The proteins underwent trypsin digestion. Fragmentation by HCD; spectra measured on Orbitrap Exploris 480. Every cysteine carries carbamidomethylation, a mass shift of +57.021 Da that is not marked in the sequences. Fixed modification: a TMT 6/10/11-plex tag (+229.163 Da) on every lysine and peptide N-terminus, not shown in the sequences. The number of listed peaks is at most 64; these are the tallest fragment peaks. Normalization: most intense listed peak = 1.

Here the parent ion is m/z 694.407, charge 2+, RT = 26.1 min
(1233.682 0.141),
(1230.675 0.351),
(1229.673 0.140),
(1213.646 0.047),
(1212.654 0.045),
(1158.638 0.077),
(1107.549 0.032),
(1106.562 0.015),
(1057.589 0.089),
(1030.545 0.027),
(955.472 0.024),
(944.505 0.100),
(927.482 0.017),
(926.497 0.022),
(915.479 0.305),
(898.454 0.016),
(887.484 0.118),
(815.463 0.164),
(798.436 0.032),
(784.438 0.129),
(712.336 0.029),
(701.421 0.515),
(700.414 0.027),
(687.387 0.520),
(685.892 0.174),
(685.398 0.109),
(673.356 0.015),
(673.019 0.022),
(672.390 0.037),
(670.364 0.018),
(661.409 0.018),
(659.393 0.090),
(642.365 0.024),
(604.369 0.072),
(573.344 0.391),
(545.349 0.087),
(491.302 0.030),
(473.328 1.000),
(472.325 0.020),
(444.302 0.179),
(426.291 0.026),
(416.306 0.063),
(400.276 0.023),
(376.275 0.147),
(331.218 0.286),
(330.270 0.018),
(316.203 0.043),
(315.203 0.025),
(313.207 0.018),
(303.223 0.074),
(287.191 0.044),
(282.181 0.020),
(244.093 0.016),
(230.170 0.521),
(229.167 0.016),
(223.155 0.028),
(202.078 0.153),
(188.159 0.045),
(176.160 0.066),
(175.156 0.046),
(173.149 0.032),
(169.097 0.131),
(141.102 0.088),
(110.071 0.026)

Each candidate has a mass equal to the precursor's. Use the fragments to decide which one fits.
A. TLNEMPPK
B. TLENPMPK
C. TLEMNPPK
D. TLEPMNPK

B, peptide TLENPMPK. Ion matches (b and y): 9 for A, 13 for B, 9 for C and 9 for D.

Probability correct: 99%
Peak labels: 230.17 cleaved tag, 244.09 int EN, 303.22 a1, 331.22 b1, 376.28 y1, 416.31 a2, 426.29 b2-H2O, 444.30 b2, 473.33 y2, 545.35 a3, 573.34 b3, 604.37 y3, 659.39 a4, 670.36 b4-NH3, 685.40 precursor-H2O++, 685.89 precursor-NH3++, 687.39 b4, 701.42 y4, 784.44 b5, 798.44 y5-NH3, 815.46 y5, 887.48 a6, 898.45 b6-NH3, 915.48 b6, 926.50 y6-H2O, 927.48 y6-NH3, 944.51 y6, 1057.59 y7